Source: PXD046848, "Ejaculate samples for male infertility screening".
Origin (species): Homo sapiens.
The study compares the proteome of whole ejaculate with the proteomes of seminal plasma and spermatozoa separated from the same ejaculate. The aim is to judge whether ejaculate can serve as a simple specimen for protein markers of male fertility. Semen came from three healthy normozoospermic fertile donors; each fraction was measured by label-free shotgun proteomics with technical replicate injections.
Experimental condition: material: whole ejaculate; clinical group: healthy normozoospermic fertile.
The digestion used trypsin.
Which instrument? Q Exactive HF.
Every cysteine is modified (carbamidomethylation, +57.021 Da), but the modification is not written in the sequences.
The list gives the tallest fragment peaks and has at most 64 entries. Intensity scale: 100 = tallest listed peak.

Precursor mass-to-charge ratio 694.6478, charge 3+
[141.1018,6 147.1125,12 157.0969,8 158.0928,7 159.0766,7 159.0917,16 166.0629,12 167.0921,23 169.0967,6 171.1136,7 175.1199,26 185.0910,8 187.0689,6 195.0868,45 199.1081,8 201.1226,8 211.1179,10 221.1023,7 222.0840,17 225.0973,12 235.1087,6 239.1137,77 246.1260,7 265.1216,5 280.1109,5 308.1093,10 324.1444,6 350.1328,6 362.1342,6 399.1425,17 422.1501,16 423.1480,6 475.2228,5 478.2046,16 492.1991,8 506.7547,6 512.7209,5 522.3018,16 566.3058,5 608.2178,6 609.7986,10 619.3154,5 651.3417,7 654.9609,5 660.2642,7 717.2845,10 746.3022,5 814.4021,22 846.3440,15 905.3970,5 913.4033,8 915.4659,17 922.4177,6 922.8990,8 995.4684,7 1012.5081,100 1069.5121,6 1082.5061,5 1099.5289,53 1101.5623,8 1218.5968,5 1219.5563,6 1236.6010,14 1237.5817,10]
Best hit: THCFNWHSPTYEYALR (near certain)
Chemical formula: C95H128N26O26S; Explained intensity: 65%; Taxon: Homo sapiens; Precursor neutral mass: 2080.922 Da
Ions assigned:
[141.1018,6 [?] 147.1125,12 [?] 157.0969,8 [internal SP-CO] 158.0928,7 [y1-NH3] 159.0766,7 [?] 159.0917,16 [W immonium] 166.0629,12 [?] 167.0921,23 [?] 169.0967,6 [?] 171.1136,7 [internal PT-CO] 175.1199,26 [y1] 185.0910,8 [internal SP] 187.0689,6 [?] 195.0868,45 [?] 199.1081,8 [internal PT] 201.1226,8 [?] 211.1179,10 [a2] 221.1023,7 [b2-H2O] 222.0840,17 [?] 225.0973,12 [internal HS] 235.1087,6 [internal YA] 239.1137,77 [b2] 246.1260,7 [?] 265.1216,5 [?] 280.1109,5 [?] 308.1093,10 [?] 324.1444,6 [internal WH] 350.1328,6 [?] 362.1342,6 [?] 399.1425,17 [b3] 422.1501,16 [internal CFN] 423.1480,6 [?] 475.2228,5 [?] 478.2046,16 [?] 492.1991,8 [b7^2] 506.7547,6 [y8^2] 512.7209,5 [?] 522.3018,16 [y4] 566.3058,5 [?] 608.2178,6 [?] 609.7986,10 [y10-H2O^2] 619.3154,5 [?] 651.3417,7 [y5] 654.9609,5 [?] 660.2642,7 [b5] 717.2845,10 [?] 746.3022,5 [?] 814.4021,22 [y6] 846.3440,15 [b6] 905.3970,5 [?] 913.4033,8 [y14-H2O^2] 915.4659,17 [y7] 922.4177,6 [y14^2] 922.8990,8 [?] 995.4684,7 [y8-NH3] 1012.5081,100 [y8] 1069.5121,6 [?] 1082.5061,5 [y9-NH3] 1099.5289,53 [y9] 1101.5623,8 [?] 1218.5968,5 [y10-H2O] 1219.5563,6 [y10-NH3] 1236.6010,14 [y10] 1237.5817,10 [?]]